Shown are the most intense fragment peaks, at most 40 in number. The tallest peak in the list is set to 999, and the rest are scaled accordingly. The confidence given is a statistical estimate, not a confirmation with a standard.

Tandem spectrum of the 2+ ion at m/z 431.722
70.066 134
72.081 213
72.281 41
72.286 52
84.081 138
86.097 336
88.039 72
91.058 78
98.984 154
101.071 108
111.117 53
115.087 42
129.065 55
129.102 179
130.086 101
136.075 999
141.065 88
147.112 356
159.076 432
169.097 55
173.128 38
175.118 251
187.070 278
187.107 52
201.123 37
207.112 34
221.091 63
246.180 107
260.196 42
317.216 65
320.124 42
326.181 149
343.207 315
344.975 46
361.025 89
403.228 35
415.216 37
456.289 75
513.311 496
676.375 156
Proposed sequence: DAYGLPAR (secure)
Mods: none
Calculated mass: 861.4345 Da
Backbone bonds with an ion: 5 of 7
Organism: Nitrospira moscoviensis
Labelled peaks:
m/z 175.12: y(1)
m/z 343.21: y(3)
m/z 456.29: y(4)
m/z 513.31: y(5)
m/z 676.38: y(6)
m/z 187.07: b(2)
m/z 326.18: y(3)-NH3
m/z 88.04: a(1)
m/z 159.08: a(2)
m/z 169.10: internal PA
m/z 221.09: internal YG
m/z 70.07: P immonium
m/z 86.10: L/I immonium
m/z 136.08: Y immonium

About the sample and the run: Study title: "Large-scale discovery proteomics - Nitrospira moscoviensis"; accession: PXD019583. The sample under study is from Nitrospira moscoviensis. The peptides result from digestion with trypsin. Spectra were acquired on Q Exactive.